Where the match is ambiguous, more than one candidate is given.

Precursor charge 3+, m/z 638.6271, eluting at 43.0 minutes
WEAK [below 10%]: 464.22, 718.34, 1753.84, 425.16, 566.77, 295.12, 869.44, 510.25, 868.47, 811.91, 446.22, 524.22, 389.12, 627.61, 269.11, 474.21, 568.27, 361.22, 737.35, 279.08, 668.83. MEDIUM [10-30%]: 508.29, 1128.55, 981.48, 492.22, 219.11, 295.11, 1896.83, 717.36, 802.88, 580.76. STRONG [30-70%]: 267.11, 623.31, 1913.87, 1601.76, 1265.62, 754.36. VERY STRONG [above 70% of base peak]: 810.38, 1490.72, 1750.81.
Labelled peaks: 361.22: y3 +VSR, 508.29: y4 +F, 623.31: y5 +D, 754.36: y6 +M, 981.48: y8 +NL, 1128.55: y9 +F, 1265.62: y10 +H, 668.83: y11(2+) +A, 717.36: y12(2+) +P, 1490.72: y13 +G, 810.38: y14(2+) +E, 1750.81: y15 +M, 295.11: b2 +YM, 524.22: b9(2+), 580.76: b10(2+) +L, 737.35: y13-17(2+), 1601.76: y14-18, 267.11: a2, 1913.87: precursor
Plausible peptides:
1. YMEGPAHFNLMDFVSR (prob. 0.99)
Mods: none | Source protein: Cytochrome P450 family protein (CCNA_03092, A0A0H3CCC4) | Position in protein: 184-199

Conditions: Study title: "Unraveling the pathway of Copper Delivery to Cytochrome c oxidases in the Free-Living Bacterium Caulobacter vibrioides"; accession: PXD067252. The sample was sourced from Caulobacter vibrioides NA1000. The sample: strain: NA1000; material: whole cells. Digestion: trypsin. Mass spectrometer: timsTOF Pro.